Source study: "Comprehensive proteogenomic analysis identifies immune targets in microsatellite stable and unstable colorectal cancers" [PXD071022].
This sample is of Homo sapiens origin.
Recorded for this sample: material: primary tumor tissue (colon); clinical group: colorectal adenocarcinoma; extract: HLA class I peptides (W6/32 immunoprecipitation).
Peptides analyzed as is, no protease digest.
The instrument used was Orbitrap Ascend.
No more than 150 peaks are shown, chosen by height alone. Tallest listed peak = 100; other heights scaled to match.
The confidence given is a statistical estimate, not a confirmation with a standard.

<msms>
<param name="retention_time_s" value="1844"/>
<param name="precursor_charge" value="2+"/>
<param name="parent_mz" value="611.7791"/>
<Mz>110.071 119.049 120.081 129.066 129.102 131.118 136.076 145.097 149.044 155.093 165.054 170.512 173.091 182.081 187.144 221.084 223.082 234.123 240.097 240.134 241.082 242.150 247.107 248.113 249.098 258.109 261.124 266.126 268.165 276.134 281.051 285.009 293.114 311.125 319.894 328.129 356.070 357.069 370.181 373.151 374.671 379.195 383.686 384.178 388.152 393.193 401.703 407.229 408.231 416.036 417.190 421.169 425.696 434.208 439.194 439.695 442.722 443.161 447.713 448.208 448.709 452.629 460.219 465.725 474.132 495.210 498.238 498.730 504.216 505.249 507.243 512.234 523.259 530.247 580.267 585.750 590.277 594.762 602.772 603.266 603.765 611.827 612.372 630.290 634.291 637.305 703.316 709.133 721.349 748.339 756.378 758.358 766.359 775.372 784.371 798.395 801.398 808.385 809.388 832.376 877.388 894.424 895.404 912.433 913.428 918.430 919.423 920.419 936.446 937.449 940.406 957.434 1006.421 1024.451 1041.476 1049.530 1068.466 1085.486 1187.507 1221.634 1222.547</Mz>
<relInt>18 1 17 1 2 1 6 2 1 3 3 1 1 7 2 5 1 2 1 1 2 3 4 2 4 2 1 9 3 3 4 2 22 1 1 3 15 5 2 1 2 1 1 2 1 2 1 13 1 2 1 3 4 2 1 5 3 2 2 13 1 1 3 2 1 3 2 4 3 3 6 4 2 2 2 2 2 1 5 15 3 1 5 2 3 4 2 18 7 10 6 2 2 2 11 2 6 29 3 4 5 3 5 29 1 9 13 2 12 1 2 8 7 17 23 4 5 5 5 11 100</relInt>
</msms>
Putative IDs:
1) HQKENFQEY, probability 99%
Formula: C54H75N15O18; Theoretical neutral mass: 1221.5415 Da; Error: +1.8 ppm; Bond coverage: 7 of 8; Protein match: Exophilin-5 (EXPH5, Q8NEV8); Residues whose order the peaks leave open: K3-E4
Fragment annotation:
ion	m/z
immonium H	110.071
immonium F	120.081
immonium Y	136.076
y1+	182.081
b2-NH3+	249.098
b2+	266.126
y2-H2O+	293.114
y2+	311.125
b6-H2O++	383.686
b6-NH3++	384.178
y3-H2O+	421.169
b7-H2O++	447.713
b7-NH3++	448.208
b7-NH3++ iso1	448.709
b4-H2O+	505.249
b8-H2O++	512.234
b4+	523.259
prec-H2O++	602.772
prec-NH3++	603.266
prec-NH3++ iso1	603.765
b5+	637.305
a6+	756.378
b6-H2O+	766.359
b6+	784.371
b7-H2O+	894.424
b7-NH3+	895.404
b7+	912.433
b7+ iso1	913.428
y7-NH3+	940.406
y7+	957.434
b8-NH3+	1024.451
b8+	1041.476
y8-NH3+	1068.466
y8+	1085.486
prec+	1222.547